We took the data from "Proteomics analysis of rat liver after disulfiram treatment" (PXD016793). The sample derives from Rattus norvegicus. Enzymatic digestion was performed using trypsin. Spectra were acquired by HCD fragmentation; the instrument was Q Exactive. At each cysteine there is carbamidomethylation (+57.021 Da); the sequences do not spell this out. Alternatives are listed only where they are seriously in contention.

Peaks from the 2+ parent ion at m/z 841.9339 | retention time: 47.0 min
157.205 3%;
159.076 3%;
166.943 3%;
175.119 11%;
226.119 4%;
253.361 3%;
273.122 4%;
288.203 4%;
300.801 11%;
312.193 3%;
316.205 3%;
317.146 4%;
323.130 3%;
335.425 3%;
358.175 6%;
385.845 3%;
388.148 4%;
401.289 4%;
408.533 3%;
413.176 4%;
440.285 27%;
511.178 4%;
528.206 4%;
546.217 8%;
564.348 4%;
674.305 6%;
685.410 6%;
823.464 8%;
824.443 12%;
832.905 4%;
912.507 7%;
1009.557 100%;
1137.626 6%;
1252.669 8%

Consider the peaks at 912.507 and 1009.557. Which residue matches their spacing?
The two peaks differ by 97.050; this matches proline (P), residue mass 97.053.

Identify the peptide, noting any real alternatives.
ASGTNDKPGGPHYILR (99%)

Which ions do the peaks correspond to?
1009.557 y9, 175.119 y1, 546.217 b6, 1252.669 y11, 912.507 y8, 358.175 int NDK, 674.305 b7, 528.206 b6-H2O, 288.203 y2, 564.348 y4, 388.148 int GTND, 413.176 b5-H2O, 401.289 y3, 317.146 b4, 159.076 b2